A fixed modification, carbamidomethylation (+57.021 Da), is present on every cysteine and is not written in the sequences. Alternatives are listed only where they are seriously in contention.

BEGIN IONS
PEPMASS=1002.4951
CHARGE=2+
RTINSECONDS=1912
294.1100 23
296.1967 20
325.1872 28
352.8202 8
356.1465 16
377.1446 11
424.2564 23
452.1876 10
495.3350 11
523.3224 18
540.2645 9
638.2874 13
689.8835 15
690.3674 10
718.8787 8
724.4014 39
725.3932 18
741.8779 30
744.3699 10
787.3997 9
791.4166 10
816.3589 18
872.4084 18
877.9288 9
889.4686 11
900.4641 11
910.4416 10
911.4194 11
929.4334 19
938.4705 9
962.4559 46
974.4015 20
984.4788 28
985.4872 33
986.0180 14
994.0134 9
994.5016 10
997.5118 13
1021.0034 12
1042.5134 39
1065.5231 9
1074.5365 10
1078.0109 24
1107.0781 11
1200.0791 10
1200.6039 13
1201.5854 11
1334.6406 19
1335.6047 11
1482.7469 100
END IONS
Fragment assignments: y(3) +AM[Oxidation]G 294.1100, y(5) +SA 452.1876, y(7) +SV 638.2874, y(10) +PQV 962.4559, b(6) 744.3699, b(8) +GA 872.4084, b(9) +G 929.4334, b(10) +L 1042.5134, b(9)-H2O 911.4194, internal-PQV 325.1872, internal-SAAM[Oxidation] 377.1446
First choice: IIDECIGAGLPQVSVSAAM[Oxidation]G
Confidence: probable
Other possibilities: none close
Modifications: oxidation on M19
Calculated monoisotopic mass: 2002.9704 Da
Protein match: Biopolymer transport protein, ExbD/TolR family (MXAN_6861, Q1CX95)
Protein positions: 143-162
Precursor neutral mass: 2002.976 Da
Stretches of unproven order: I1-I6, G7-A8, P11-V13, S14-V15, S16-A17, A18-G20

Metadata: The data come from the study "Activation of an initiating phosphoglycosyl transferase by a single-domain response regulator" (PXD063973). Material from Myxococcus xanthus DK 1622 was analysed. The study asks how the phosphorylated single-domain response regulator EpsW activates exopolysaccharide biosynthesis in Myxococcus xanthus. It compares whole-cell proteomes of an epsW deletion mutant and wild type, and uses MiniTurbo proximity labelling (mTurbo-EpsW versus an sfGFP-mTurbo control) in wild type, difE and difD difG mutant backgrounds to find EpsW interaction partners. Experimental condition: strain: DK1622 background; material: cells. Proteins were subjected to digestion with trypsin. Tandem mass spectra were obtained on Orbitrap Exploris 480 by means of HCD fragmentation.